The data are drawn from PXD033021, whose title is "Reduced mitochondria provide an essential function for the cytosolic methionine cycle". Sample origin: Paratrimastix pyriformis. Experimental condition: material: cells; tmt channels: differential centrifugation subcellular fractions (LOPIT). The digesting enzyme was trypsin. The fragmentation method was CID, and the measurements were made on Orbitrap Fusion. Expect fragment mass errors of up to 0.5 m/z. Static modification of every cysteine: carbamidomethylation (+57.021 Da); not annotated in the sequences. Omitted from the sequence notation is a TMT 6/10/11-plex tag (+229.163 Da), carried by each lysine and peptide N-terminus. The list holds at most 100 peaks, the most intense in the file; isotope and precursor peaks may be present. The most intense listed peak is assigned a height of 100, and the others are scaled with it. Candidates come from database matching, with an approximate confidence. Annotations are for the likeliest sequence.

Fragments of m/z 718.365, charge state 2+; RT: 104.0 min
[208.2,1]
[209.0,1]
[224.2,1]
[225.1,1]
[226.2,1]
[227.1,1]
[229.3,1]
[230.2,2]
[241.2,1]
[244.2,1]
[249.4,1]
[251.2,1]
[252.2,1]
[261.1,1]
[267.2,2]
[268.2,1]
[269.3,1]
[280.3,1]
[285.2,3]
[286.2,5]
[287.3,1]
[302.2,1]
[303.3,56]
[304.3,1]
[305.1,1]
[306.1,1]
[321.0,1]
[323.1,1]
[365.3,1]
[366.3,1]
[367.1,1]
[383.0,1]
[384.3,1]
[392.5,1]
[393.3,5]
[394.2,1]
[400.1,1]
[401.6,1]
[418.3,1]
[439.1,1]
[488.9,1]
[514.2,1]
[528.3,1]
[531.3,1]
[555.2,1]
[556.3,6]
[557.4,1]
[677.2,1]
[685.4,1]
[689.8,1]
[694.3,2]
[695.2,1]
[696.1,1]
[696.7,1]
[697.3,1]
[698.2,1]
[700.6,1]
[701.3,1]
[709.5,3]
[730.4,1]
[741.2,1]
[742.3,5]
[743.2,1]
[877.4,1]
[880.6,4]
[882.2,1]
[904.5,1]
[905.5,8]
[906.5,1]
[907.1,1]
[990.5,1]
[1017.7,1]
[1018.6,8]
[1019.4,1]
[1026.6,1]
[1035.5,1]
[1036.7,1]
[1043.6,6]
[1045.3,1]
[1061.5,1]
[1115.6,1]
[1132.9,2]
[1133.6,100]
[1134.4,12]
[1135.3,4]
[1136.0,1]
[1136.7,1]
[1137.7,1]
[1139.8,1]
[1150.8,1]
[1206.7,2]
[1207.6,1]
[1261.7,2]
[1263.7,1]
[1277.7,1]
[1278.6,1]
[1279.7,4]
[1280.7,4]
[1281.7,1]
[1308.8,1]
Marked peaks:
y2-H2O: 285.2
y2-NH3: 286.2
y2: 303.3
b1: 393.3
b1+i: 394.2
b2: 556.3
b2+i: 557.4
y5: 694.3
y5+i: 695.2
precursor-H2O(2+): 709.5
y6: 880.6
b4: 905.5
b4+i: 906.5
b5: 1018.6
b5+i: 1019.4
y7: 1043.6
b6: 1133.6
b7: 1261.7
Peptide matches:
1. YYWYIDQR, very strong
Elemental formula: C67[13C]4H95N14[15N]O17
Monoisotopic mass: 1434.7135 Da
Bonds covered: 7 of 7
From protein: asparagine--tRNA ligase (PAPYR_7293, A0ABQ8UDE5)
Position in protein: 491-498
Measured neutral mass: 1434.715 Da
Order not shown by the fragments: none